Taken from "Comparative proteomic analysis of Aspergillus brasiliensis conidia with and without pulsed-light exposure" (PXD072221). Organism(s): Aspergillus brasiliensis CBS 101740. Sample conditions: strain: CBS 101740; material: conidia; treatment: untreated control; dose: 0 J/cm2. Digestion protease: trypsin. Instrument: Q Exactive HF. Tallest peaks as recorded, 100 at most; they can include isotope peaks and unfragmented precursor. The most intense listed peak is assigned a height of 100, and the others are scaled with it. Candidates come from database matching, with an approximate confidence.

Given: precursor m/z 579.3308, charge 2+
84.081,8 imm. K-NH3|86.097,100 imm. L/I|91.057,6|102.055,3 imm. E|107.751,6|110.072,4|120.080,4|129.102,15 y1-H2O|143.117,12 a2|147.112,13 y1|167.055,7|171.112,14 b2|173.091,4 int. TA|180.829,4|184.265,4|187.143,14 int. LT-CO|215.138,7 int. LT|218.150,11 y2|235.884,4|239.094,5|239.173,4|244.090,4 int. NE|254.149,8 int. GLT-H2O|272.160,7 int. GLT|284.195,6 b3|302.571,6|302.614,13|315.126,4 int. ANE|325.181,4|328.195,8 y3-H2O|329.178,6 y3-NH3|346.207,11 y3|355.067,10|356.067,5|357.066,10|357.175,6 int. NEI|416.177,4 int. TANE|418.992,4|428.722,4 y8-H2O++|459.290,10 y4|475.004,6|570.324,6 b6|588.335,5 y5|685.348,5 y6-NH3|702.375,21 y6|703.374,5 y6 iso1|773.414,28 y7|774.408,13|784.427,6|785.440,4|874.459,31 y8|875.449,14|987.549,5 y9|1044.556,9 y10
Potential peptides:
1. LGLTANEIQAK	99%
PTMs: none; Formula: C50H88N14O17; Theoretical neutral mass: 1156.6452 Da; Explained intensity: 73%; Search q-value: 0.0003; Measured neutral mass: 1156.647 Da